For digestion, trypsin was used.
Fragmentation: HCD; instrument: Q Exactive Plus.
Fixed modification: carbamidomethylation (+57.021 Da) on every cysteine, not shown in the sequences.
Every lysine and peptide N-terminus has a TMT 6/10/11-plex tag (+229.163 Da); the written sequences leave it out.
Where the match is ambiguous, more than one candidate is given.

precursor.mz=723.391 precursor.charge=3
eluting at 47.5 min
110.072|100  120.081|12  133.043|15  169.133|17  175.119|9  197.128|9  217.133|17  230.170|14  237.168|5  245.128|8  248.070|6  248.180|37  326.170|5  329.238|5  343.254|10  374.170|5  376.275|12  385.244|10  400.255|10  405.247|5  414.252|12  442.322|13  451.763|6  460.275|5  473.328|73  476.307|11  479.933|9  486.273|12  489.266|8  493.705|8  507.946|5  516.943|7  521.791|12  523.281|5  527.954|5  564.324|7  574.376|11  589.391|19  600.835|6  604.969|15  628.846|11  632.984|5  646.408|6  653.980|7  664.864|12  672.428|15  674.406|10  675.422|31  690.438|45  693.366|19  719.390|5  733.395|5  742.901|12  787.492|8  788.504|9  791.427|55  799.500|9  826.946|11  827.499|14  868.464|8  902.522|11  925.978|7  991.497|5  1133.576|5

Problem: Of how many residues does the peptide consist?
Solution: It contains 15 residues.

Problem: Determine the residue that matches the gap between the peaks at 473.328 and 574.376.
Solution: A difference of 101.048 is observed; it matches threonine (T), residue mass 101.048.

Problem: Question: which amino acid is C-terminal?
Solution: Lysine [K].

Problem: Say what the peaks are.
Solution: 376.275 y1 | 473.328 y2 | 237.168 y2++ | 574.376 y3 | 675.422 y4 | 788.504 y5 | 329.238 b1 | 476.307 b2 | 674.406 b4 | 787.492 b5 | 902.522 b6 | 1133.576 b8 | 646.408 a4 | 120.081 Imm-F | 133.043 Imm-C(cam) | 230.170 cleaved tag

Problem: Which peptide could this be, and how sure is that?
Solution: VFPTLDCASCITTPK - near certain, 99%

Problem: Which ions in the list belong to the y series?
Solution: y1, y2, y3, y4 and y5.

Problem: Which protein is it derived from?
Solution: CoB--CoM heterodisulfide reductase iron-sulfur subunit A family protein (DQK91_16370, A0A6P1ZHA7), residues 53 to 67.